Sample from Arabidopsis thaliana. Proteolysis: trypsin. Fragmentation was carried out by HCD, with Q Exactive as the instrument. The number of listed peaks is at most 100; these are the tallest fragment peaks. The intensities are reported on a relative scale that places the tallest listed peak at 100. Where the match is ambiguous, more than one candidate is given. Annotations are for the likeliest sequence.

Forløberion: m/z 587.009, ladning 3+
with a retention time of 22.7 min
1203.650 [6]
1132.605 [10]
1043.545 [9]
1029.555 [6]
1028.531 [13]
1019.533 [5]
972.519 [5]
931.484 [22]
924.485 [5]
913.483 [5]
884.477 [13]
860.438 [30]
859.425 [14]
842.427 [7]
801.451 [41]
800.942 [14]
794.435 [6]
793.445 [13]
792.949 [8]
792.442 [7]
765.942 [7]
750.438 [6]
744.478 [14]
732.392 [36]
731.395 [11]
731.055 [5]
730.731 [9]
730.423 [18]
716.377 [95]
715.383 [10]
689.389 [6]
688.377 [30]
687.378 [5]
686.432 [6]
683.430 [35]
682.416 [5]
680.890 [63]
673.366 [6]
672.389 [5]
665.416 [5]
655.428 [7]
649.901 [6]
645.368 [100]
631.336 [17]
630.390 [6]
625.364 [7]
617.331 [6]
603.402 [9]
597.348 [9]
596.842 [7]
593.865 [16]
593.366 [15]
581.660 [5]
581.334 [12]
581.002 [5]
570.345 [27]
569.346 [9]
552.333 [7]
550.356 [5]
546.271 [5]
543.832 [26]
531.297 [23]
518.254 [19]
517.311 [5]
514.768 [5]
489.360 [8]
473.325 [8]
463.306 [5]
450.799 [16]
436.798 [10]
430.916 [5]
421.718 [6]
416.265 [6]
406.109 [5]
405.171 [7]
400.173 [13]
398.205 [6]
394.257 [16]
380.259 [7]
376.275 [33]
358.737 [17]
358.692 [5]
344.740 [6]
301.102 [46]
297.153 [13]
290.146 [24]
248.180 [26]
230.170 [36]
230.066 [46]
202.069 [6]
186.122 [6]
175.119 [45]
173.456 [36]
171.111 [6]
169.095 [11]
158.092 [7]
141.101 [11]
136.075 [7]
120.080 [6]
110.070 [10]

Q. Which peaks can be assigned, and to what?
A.
mz,ion
175.119,y1
230.170,tag ion
543.832,b6++
290.146,y2
358.737,b2++
394.257,b3++
450.799,b4++
593.865,b7++ iso1
593.366,b7++
859.425,y8
793.445,b11++ iso1
581.334,p-NH3+++
1043.545,y10
792.949,b11++
158.092,y1-NH3
649.901,b8++
673.366,y6
581.002,p-H2O+++
972.519,y9

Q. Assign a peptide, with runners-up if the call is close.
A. [TMT6plex]-K[TMT6plex]EALGEVLNGDR
Certainty: 0.99
Alternative assignments: none found